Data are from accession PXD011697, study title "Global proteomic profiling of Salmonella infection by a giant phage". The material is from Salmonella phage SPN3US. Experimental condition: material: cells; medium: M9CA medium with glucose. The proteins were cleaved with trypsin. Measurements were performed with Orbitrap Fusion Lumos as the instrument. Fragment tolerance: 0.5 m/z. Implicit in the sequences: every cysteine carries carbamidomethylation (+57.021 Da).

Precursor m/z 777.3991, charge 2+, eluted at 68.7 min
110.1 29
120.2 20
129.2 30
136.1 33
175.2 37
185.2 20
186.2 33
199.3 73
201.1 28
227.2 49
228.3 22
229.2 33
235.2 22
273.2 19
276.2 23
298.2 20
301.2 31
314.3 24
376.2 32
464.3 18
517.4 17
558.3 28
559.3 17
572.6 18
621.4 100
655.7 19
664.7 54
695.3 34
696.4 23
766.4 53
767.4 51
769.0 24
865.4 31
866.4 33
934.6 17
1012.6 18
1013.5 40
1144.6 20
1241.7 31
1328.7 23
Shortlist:
  ILSPMFVAHYYGR (confident)
Formula: C74H108N18O17S | Monoisotopic mass: 1552.7861 Da | Mass error: -1.5 ppm | Observed mass: 1552.784 Da
Assigned peaks: a2 (199.3); y11^2 (664.7); y6 (766.4); b2 (227.2); y1 (175.2); y5 (695.3); imm(Y) (136.1); y7 (865.4); imm(H) (110.1); y4 (558.3); b3 (314.3); imm(F) (120.2); y8 (1012.6); y9^2 (572.6)